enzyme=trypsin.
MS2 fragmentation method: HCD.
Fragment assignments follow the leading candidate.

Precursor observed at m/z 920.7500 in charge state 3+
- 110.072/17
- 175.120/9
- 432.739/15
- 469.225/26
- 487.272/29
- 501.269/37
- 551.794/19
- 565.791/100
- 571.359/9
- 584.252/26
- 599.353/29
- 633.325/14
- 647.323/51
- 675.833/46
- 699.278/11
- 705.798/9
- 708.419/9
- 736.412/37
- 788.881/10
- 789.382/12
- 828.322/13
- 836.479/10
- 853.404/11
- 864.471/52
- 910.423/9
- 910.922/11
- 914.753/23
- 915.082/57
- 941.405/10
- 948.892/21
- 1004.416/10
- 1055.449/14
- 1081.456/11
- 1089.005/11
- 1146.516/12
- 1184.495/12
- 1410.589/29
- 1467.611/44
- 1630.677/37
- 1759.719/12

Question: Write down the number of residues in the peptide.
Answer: The peptide has 22 residues.

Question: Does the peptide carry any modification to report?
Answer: None.

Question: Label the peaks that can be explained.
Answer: y(1) +R 175.12, y(3) +MY 469.23, y(4) +D 584.25, y(5) +D 699.28, y(6) +E 828.32, y(7) +L 941.41, y(8) +N 1055.45, y(9) +E 1184.50, y(11) +PE 1410.59, y(11)(2+) 705.80, y(12) +G 1467.61, y(13) +Y 1630.68, y(14) +E 1759.72, y(15)(2+) +H 948.89, y(17)(2+) +HQ 1081.46, b(5) 599.35, b(6) +H 736.41, b(7) +Q 864.47, b(7)(2+) 432.74, b(8)(2+) +H 501.27, b(9)(2+) +E 565.79, b(10)(2+) +Y 647.32, b(11)(2+) +G 675.83, b(13)(2+) +PE 788.88, b(14)(2+) +E 853.40, b(15)(2+) +N 910.42, b(18)(2+) +LED 1089.01, b(19)(2+) +D 1146.52, y(16)-NH3(2+) 1004.42, a(5) 571.36, a(6) 708.42, a(7) 836.48, p-H2O(3+) 914.75, p-NH3(3+) 915.08, imm. H 110.07, b(13)(2+) 13C 789.38, b(15)(2+) 13C 910.92

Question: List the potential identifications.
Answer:
1. RETIVHQHEYGPEENLEDDMYR (confidence 99%)